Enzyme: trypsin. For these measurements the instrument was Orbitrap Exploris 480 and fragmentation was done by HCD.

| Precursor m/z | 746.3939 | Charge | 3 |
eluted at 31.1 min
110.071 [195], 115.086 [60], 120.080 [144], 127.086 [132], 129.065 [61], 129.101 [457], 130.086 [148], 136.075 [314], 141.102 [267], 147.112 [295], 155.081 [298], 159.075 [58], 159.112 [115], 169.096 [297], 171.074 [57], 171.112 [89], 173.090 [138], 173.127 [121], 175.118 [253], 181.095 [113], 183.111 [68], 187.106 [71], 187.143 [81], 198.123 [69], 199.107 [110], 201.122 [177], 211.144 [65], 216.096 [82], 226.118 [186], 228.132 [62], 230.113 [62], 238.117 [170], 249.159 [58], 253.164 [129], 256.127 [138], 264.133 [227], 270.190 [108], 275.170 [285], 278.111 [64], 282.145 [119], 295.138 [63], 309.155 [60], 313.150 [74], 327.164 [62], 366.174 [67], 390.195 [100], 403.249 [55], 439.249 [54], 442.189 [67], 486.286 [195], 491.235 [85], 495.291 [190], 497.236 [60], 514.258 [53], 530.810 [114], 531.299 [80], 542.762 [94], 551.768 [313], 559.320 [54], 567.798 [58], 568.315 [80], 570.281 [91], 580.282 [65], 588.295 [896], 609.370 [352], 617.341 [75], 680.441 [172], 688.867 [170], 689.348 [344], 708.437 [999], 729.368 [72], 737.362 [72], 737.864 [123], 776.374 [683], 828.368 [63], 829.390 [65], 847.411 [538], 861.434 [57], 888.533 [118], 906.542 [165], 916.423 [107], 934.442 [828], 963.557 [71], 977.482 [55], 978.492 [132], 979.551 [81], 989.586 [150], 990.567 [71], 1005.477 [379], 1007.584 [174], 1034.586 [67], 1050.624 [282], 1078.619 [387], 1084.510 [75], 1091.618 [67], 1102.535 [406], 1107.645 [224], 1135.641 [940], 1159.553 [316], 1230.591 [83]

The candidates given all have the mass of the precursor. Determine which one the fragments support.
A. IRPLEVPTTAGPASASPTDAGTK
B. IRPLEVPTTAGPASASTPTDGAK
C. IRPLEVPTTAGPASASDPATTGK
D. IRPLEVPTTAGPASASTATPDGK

Option B, IRPLEVPTTAGPASASTPTDGAK.

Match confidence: 0.99
Identified fragments:
| m/z | ion |
|---|---|
| 127.09 | b2-NH3++ |
| 129.07 | int. AG |
| 129.10 | y1-H2O |
| 130.09 | y1-NH3 |
| 141.10 | int. PA-CO |
| 147.11 | y1 |
| 155.08 | int. GP |
| 159.08 | int. AS |
| 169.10 | int. PA |
| 171.11 | int. PT-CO |
| 173.09 | int. TA |
| 175.12 | b3-H2O++ |
| 181.10 | int. PT-H2O |
| 199.11 | int. PT |
| 201.12 | y2-NH3 |
| 211.14 | int. PL |
| 226.12 | int. AGP |
| 230.11 | int. TAG |
| 238.12 | int. PAS-H2O |
| 253.16 | b2-NH3 |
| 256.13 | int. PAS |
| 270.19 | b2 |
| 275.17 | y3 |
| 313.15 | int. GPAS |
| 327.16 | int. TAGP |
| 390.20 | y4 |
| 403.25 | b7++ |
| 442.19 | int. PTDGA |
| 495.29 | b9-H2O++ |
| 530.81 | b10-H2O++ |
| 531.30 | b10-NH3++ |
| 542.76 | y12-H2O++ |
| 551.77 | y12++ |
| 559.32 | b11-H2O++ |
| 570.28 | y6-H2O |
| 580.28 | y13++ |
| 588.30 | y6 |
| 609.37 | b5 |
| 680.44 | a6 |
| 689.35 | y7 |
| 708.44 | b6 |
| 776.37 | y8 |
| 847.41 | y9 |
| 888.53 | b8-H2O |
| 906.54 | b8 |
| 934.44 | y10 |
| 1005.48 | y11 |
| 1007.58 | b9 |
| 1050.62 | a10 |
| 1078.62 | b10 |
| 1102.54 | y12 |
| 1107.65 | a11 |
| 1135.64 | b11 |
| 1159.55 | y13 |
| 1230.59 | y14 |